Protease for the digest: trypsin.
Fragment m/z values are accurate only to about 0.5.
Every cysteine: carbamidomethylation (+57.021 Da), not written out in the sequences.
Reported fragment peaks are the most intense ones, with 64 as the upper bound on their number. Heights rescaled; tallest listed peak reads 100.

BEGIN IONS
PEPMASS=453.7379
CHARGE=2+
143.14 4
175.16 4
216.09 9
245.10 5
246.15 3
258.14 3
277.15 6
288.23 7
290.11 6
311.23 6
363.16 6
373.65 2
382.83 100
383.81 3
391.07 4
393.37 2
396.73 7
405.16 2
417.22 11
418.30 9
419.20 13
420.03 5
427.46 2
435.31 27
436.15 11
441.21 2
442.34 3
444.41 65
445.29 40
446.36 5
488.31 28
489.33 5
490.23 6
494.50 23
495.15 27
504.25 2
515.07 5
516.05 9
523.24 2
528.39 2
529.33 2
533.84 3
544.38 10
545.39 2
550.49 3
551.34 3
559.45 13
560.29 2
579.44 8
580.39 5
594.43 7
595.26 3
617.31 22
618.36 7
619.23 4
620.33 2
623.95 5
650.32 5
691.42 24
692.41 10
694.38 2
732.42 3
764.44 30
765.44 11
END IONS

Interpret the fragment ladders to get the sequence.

Precursor (2+) at m/z 453.7379: neutral mass 905.461 Da.

y series, C-terminal residue first, counted from water plus a proton (19.018):
y1 175.16: +156.14 = R
y2 288.23: +113.07 = L/I
y3 417.22: +128.99 = E
y4 488.31: +71.09 = A
y5 617.31: +129.00 = E
y6 764.44: +147.13 = F
Remainder from the last y ion to MH+: 142.03 = tentatively A + A

b ladder (N-terminus first), start = proton (1.007):
b2 143.14: +142.13 = tentatively A + A
b3 290.11: +146.97 = F
b4 419.20: +129.09 = E
b5 490.23: +71.03 = A
b7 732.42: +242.19 = possibly E + L/I, or K/Q + N (order not shown)
End of the b ladder to MH+ - H2O: 156.04 = R

These steps get as far as <142.13>FEAELR, leaving the gaps open. L is written for L/I.

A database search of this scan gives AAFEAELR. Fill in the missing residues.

The gap of 142.13 is AA, calculated 142.074.
Total: 905.461 Da calculated, 905.461 Da from the precursor.

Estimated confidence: almost certain
Matched peaks: 175.16: y1 +R, 288.23: y2 +L, 417.22: y3 +E, 488.31: y4 +A, 617.31: y5 +E, 764.44: y6 +F, 382.83: y6^2+, 143.14: b2 +AA, 290.11: b3 +F, 419.20: b4 +E, 490.23: b5 +A, 732.42: b7 +EL, 444.41: precursor-H2O^2+, 489.33: y4 iso1, 618.36: y5 iso1, 765.44: y6 iso1